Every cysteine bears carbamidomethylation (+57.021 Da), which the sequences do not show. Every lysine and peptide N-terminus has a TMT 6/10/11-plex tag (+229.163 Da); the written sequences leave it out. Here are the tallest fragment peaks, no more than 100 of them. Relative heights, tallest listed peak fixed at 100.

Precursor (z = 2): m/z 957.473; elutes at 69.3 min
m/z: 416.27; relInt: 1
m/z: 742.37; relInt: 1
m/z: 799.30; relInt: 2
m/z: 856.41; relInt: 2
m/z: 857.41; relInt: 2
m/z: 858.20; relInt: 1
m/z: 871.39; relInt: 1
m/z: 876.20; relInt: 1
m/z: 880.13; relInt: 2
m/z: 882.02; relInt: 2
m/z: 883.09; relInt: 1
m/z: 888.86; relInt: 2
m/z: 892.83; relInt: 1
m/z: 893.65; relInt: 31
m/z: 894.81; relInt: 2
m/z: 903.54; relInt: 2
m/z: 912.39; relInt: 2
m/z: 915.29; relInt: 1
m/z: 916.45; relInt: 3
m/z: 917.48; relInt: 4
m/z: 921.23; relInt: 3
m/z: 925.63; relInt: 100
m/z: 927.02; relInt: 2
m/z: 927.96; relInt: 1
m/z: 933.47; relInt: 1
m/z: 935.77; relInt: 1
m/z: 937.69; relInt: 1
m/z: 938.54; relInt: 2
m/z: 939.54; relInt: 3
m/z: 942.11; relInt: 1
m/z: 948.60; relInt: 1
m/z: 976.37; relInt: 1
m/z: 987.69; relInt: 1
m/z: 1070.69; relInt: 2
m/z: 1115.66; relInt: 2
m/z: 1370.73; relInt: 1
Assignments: -
Putative peptide: GEAGPTGPM[+15.9949]GAM[+15.9949]GPLGPR
Confidence: highly likely
Chemical formula: C77[13C]4H133N22[15N]O26S2; Theoretical neutral mass: 1912.9338 Da; Share of listed intensity explained: 0%; Bonds covered: 0 of 17; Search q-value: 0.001; Protein: Collagen alpha-2(V) chain (Col5a2, Q3U962); Taxon: Mus musculus; Order not shown by the fragments: G1-R18

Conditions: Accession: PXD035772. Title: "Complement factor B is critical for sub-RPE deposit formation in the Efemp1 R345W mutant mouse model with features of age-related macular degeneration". The sample analysed here came from Mus musculus. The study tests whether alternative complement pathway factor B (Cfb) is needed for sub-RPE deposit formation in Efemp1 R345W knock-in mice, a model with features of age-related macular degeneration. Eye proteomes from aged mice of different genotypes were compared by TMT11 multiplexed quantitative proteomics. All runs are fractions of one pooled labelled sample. Enzyme: trypsin. For these measurements the instrument was Orbitrap Fusion Lumos and fragmentation was done by CID. The fragment scans are low resolution (about ±0.5 m/z).